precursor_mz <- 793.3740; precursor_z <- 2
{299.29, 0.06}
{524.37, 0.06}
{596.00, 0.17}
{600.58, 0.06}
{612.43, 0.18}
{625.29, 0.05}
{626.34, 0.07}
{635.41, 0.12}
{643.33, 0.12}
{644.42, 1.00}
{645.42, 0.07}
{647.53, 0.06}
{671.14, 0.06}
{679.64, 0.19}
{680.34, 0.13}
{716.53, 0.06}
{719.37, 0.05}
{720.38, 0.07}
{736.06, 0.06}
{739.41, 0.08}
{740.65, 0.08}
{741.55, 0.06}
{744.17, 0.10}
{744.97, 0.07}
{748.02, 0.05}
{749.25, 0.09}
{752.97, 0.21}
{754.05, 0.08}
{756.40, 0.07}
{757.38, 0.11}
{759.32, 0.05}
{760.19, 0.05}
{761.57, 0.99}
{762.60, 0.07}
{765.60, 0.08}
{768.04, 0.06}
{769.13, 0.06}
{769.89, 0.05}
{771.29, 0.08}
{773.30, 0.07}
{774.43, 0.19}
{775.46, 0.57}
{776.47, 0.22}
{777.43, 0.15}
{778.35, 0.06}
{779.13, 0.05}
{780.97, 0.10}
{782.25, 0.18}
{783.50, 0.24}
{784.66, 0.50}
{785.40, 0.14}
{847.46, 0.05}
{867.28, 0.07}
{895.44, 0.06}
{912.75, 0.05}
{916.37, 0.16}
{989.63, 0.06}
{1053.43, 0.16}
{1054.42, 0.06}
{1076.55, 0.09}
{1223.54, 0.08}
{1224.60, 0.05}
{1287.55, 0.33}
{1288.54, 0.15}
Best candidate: NLAPHWQSAASEM[Oxidation]K [99%]
PTMs: oxidation on M13 | Cleavages seen: 7 of 13 | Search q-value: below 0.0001
Fragment matches:
{299.29, 0.06} "b3"
{524.37, 0.06} "?"
{596.00, 0.17} "y10^2"
{600.58, 0.06} "?"
{612.43, 0.18} "?"
{625.29, 0.05} "?"
{626.34, 0.07} "?"
{635.41, 0.12} "y11-H2O^2 or y6-NH3"
{643.33, 0.12} "?"
{644.42, 1.00} "y11^2"
{645.42, 0.07} "?"
{647.53, 0.06} "?"
{671.14, 0.06} "?"
{679.64, 0.19} "y12^2"
{680.34, 0.13} "?"
{716.53, 0.06} "?"
{719.37, 0.05} "b6"
{720.38, 0.07} "?"
{736.06, 0.06} "?"
{739.41, 0.08} "y7"
{740.65, 0.08} "?"
{741.55, 0.06} "?"
{744.17, 0.10} "?"
{744.97, 0.07} "?"
{748.02, 0.05} "?"
{749.25, 0.09} "?"
{752.97, 0.21} "?"
{754.05, 0.08} "?"
{756.40, 0.07} "?"
{757.38, 0.11} "?"
{759.32, 0.05} "?"
{760.19, 0.05} "?"
{761.57, 0.99} "?"
{762.60, 0.07} "?"
{765.60, 0.08} "?"
{768.04, 0.06} "?"
{769.13, 0.06} "?"
{769.89, 0.05} "?"
{771.29, 0.08} "?"
{773.30, 0.07} "?"
{774.43, 0.19} "?"
{775.46, 0.57} "?"
{776.47, 0.22} "?"
{777.43, 0.15} "?"
{778.35, 0.06} "?"
{779.13, 0.05} "?"
{780.97, 0.10} "?"
{782.25, 0.18} "?"
{783.50, 0.24} "?"
{784.66, 0.50} "precursor-H2O^2"
{785.40, 0.14} "?"
{847.46, 0.05} "b7"
{867.28, 0.07} "y8"
{895.44, 0.06} "?"
{912.75, 0.05} "?"
{916.37, 0.16} "b8-H2O"
{989.63, 0.06} "?"
{1053.43, 0.16} "y9"
{1054.42, 0.06} "y9+i"
{1076.55, 0.09} "b10"
{1223.54, 0.08} "?"
{1224.60, 0.05} "?"
{1287.55, 0.33} "y11"
{1288.54, 0.15} "y11+i"

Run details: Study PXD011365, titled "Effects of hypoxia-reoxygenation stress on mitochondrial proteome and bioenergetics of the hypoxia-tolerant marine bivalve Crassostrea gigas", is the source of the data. Organism of origin: Magallana gigas. Recorded for this sample: material: gill mitochondria; extract: phosphoprotein-enriched mitochondrial proteins. Protein cleavage by trypsin. Expect fragment mass errors of up to 0.5 m/z.